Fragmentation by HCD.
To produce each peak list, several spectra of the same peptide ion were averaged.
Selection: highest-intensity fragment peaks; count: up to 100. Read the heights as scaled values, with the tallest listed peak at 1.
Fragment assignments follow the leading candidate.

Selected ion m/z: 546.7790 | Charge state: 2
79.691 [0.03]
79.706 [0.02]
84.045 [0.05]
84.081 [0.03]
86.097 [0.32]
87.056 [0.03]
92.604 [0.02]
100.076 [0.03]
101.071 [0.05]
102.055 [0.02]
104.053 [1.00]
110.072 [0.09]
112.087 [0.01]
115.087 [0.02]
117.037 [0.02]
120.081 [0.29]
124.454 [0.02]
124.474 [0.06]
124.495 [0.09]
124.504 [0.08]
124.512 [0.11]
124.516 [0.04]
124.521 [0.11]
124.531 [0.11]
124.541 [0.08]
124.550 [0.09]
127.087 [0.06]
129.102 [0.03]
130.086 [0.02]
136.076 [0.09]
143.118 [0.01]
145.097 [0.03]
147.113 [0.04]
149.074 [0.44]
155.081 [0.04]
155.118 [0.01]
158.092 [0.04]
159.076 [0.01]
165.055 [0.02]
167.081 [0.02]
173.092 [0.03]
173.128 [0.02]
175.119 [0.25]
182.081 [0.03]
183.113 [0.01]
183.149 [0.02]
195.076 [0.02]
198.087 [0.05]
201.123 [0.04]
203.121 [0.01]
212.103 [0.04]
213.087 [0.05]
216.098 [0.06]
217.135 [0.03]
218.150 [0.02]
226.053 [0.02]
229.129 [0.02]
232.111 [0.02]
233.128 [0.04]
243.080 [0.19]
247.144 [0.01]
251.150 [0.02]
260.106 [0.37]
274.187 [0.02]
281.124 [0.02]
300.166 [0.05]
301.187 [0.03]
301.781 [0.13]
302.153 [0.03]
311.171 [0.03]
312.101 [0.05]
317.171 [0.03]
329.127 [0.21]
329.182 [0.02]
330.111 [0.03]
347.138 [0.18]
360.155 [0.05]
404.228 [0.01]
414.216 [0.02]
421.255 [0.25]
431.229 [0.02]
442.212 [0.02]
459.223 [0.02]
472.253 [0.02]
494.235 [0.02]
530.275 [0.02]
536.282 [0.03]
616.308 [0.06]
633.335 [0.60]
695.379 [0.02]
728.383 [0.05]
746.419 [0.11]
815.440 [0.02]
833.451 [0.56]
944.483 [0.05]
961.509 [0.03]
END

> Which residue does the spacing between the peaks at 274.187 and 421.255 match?
The peaks are 147.068 apart, matching phenylalanine (F) with residue mass 147.068.

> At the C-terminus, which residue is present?
That is arginine (R).

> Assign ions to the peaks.
M immonium 104.053; y5 633.335; y7 833.451; b2 260.106; L/I immonium 86.097; F immonium 120.081; y1 175.119; y3 421.255; b3-H2O 329.127; b2-NH3 243.080; b3 347.138; y6 746.419; y5-NH3 616.308; internal QS 216.098; Q immonium 101.071; Q-NH3 immonium 84.045; y8-NH3 944.483; internal QS-H2O 198.087; internal PD 213.087; internal PDF 360.155; internal SL 201.123; y1-NH3 158.092; y8 961.509; b3-NH3 330.111; y4 536.282; y5²⁺ 317.171; internal QSL-H2O 311.171; b4-H2O 442.212; y8-H2O²⁺ 472.253; a2 232.111; internal PDFV 459.223; internal SL-CO 173.128; internal QSL 329.182; y2 274.187; y7-H2O 815.440; R-NH3 immonium 112.087; y3-NH3 404.228; internal SL-H2O 183.113; internal FV 247.144

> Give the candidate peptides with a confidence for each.
MQSLPDFVR
Reliability: confident, 99%
Other possibilities: none